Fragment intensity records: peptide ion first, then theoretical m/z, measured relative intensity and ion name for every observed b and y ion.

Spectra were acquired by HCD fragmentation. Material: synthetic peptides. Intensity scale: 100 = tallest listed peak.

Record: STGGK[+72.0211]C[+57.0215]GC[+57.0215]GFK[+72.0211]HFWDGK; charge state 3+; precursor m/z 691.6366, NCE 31
147.113 74 y1
189.087 60 b2
204.134 100 y2
253.124 10 y4²⁺
303.130 3 b4
319.161 33 y3
395.188 2 y6²⁺
495.246 4 y7²⁺
503.246 14 b5
505.241 20 y4
542.713 4 b10²⁺
568.780 9 y8²⁺
597.291 32 y9²⁺
652.309 12 y5
711.300 4 b12²⁺
789.368 33 y6
1136.552 3 y8
1193.574 10 y9
1410.626 1 y11

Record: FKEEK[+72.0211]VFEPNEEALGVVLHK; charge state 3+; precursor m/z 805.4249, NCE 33
147.113 28 y1
276.171 13 b2
284.172 61 y2
367.690 5 b5²⁺
383.253 5 y7²⁺
397.256 35 y3
405.213 7 b3
496.324 34 y4
534.256 9 b4
555.279 4 b8²⁺
595.393 9 y5
604.835 5 y11²⁺
652.414 100 y6
653.362 38 y12²⁺
725.348 7 b11²⁺
734.372 30 b5
765.498 58 y7
833.440 62 b6
836.535 58 y8
910.441 5 b15²⁺
965.578 31 y9
980.509 27 b7
1094.620 24 y10
1109.551 80 b8
1208.663 20 y11
1305.716 42 y12
1320.647 5 b10
1581.827 6 y14

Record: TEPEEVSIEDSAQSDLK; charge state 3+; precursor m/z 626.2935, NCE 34
147.113 100 y1
231.098 51 b2
260.197 41 y2
462.256 44 y4
590.314 39 y5
661.352 22 y6
748.384 57 y7
863.411 72 y8
992.453 81 y9